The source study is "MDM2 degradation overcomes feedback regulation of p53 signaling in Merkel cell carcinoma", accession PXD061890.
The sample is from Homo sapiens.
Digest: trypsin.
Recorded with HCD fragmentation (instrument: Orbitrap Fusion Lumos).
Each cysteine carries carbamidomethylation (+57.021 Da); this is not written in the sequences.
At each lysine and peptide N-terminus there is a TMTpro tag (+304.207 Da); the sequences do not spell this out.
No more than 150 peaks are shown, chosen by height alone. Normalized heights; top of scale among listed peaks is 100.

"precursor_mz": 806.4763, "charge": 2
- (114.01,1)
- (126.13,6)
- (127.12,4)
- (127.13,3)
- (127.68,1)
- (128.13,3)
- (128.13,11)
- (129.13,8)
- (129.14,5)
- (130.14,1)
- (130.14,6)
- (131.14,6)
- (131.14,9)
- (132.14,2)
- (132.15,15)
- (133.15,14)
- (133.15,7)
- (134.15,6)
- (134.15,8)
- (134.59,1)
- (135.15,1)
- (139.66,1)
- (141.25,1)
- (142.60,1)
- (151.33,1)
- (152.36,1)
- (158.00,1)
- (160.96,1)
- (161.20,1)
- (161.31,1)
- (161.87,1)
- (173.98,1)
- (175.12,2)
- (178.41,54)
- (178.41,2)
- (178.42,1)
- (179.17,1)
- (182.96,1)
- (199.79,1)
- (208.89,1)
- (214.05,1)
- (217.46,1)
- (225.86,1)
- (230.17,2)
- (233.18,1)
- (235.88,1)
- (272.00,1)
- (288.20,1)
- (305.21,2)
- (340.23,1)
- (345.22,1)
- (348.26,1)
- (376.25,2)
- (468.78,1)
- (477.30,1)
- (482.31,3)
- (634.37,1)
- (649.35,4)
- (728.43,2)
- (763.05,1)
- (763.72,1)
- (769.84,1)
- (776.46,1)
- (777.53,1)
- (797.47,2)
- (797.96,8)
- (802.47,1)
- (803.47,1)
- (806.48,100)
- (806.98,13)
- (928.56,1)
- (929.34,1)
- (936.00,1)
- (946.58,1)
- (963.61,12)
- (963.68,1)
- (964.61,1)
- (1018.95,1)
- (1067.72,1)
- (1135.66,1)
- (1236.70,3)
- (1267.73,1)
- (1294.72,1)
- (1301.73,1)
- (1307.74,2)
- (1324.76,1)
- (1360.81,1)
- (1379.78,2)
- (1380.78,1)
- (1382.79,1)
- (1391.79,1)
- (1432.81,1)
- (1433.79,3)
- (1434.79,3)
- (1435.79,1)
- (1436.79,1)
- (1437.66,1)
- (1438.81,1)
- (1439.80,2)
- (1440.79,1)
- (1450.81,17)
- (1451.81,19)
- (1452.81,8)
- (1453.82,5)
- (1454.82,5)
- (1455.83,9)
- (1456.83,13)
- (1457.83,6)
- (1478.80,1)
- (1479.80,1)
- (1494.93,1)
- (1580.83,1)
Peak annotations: y1 at 175.12, y2 at 288.20, y3 at 345.22, y4 at 777.53, y5 at 963.61, y5^2 at 482.31, y7 at 1135.66, y8 at 1236.70, b1 at 376.25, b2 at 477.30, b4 at 649.35, b6 at 1267.73, b6^2 at 634.37, b7 at 1324.76, y5-NH3 at 946.58, a1 at 348.26, precursor-H2O^2 at 797.47, precursor-NH3^2 at 797.96, precursor^2 at 806.48, cleaved tag at 305.21, tag reporter at 126.13, tag reporter at 127.12, tag reporter at 127.13, tag reporter at 128.13, tag reporter at 128.13, tag reporter at 129.13, tag reporter at 129.14, tag reporter at 130.14, tag reporter at 130.14, tag reporter at 131.14, tag reporter at 131.14, tag reporter at 132.14, tag reporter at 132.15, tag reporter at 133.15, tag reporter at 133.15, tag reporter at 134.15, tag reporter at 134.15, tag reporter at 135.15, precursor^2 iso1 at 806.98, y5 iso1 at 964.61
Sequences that fit:
  ATGDWKGLR: 99%
Elemental formula: C60[13C]14H120N16[15N]4O19; Calculated mass: 1610.9390 Da; Error: -0.6 ppm; Explained intensity: 59%; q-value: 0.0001; Order not fixed by the main ion series: G3-D4